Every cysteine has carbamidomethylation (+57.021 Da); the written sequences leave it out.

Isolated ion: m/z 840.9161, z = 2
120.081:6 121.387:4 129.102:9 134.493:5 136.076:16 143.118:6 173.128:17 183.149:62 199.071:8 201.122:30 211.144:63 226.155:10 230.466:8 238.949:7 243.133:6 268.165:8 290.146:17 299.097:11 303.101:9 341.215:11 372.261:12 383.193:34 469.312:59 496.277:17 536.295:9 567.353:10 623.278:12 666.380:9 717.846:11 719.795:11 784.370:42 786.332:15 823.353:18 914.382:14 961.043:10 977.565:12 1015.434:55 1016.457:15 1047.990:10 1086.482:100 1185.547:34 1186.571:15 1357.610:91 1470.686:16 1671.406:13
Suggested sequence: LPIGDVATQYFADRD (99%)
Mods: none
Molecular formula: C75H113N19O25
Calculated monoisotopic mass: 1679.8155 Da
Matched intensity: 64%
Backbone bonds with an ion: 10 of 14
From protein: T-complex protein 1 subunit eta (CCT7, Q99832)
Location: 293-307
Organism: Homo sapiens
Residues the ladder does not order: G4-D5, F11-D13, R14-D15
Peak identities:
120.081: imm F
136.076: imm Y
183.149: a2
211.144: b2
268.165: internal PIG
290.146: y2
383.193: internal PIGD
496.277: b5
623.278: y5
666.380: b7
784.370: y14++
786.332: y6
914.382: y7
1015.434: y8
1086.482: y9
1185.547: y10
1357.610: y12
1470.686: y13

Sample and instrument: Sample organism: Homo sapiens. These are HCD spectra.